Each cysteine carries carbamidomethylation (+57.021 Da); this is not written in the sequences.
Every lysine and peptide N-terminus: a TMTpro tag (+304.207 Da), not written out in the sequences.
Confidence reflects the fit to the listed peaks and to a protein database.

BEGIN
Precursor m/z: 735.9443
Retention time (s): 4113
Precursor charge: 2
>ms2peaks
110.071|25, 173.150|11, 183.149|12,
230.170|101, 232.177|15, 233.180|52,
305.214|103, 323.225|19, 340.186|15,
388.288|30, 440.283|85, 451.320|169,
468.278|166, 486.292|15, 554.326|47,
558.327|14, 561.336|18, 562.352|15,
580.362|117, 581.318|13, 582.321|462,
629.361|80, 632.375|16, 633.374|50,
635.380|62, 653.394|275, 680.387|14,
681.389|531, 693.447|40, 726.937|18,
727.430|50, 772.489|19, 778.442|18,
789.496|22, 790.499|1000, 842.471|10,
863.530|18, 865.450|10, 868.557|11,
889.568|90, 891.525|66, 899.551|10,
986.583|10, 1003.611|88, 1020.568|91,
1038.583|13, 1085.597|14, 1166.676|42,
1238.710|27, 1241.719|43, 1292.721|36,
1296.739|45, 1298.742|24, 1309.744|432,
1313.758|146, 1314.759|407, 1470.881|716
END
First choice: YNVPLEK 99%
PTMs: only the fixed ones | Precursor mass error: +0.1 ppm | Share of listed intensity explained: 70% | Neutral mass: 1469.874 Da
Fragment matches: 451.320 [y1] | 580.362 [y2] | 693.447 [y3] | 790.499 [y4] | 889.568 [y5] | 1003.611 [y6] | 468.278 [b1] | 582.321 [b2] | 681.389 [b3] | 778.442 [b4] | 891.525 [b5] | 1020.568 [b6] | 562.352 [y2-H2O] | 772.489 [y4-H2O] | 986.583 [y6-NH3] | 440.283 [a1] | 554.326 [a2] | 653.394 [a3] | 863.530 [a5] | 726.937 [parent-H2O 2+] | 727.430 [parent-NH3 2+] | 1470.881 [parent] | 340.186 [internal PLE] | 305.214 [tag ion]

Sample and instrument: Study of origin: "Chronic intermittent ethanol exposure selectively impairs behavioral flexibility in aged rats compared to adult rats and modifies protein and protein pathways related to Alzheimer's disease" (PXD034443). Organism(s): Rattus norvegicus. Sample conditions: material: hippocampus; time: young adult (8 weeks old at start); tmt mix: ethanol gavage and water gavage rats; fraction: 7. The protease used was trypsin. What were the spectra measured on? Q Exactive HF.